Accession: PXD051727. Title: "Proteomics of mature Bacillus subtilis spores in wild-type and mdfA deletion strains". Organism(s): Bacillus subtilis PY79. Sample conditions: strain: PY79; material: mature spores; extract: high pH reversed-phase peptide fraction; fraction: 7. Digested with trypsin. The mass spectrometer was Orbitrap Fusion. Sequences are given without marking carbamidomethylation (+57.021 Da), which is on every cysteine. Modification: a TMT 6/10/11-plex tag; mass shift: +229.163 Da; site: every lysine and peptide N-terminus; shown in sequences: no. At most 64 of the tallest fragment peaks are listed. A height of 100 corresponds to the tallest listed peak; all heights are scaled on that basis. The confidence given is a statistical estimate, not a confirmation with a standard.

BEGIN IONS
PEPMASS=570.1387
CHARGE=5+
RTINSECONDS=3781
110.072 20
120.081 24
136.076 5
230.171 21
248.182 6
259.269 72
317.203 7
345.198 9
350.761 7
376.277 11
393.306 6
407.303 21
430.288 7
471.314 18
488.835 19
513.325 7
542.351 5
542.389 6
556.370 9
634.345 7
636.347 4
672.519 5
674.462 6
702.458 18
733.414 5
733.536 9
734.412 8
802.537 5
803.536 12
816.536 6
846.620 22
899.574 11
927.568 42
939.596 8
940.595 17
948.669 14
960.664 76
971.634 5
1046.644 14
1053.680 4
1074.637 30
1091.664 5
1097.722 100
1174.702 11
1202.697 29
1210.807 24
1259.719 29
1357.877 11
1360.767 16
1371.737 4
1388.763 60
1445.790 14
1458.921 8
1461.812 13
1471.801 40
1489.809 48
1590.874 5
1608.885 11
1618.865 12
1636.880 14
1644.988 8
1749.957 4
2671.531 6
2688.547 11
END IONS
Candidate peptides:
1. DKPQFQGETFIHNLKK	almost certain
Modified residues: only the fixed ones | Molecular formula: C120[13C]16H216N28[15N]4O33 | Share of listed intensity explained: 70% | Backbone bonds with an ion: 14 of 15 | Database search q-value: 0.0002 | Organism: Bacillus subtilis | Measured neutral mass: 2845.657 Da | Residues whose order the peaks leave open: P3-Q4
Peak identities: immonium H 110.072 | immonium F 120.081 | intact tag 230.171 | a1 317.203 | b1 345.198 | y1 376.277 | a2 674.462 | b2 702.458 | y2 733.536 | y3 846.620 | a4 899.574 | b4 927.568 | y4 960.664 | a5 1046.644 | b5 1074.637 | y5 1097.722 | a6 1174.702 | b6 1202.697 | y6 1210.807 | b7 1259.719 | y7 1357.877 | a8 1360.767 | b8-17 1371.737 | b8 1388.763 | y8 1458.921 | a9 1461.812 | b9-18 1471.801 | b9 1489.809 | a10 1608.885 | b10-18 1618.865 | b10 1636.880 | y10 1644.988 | b11 1749.957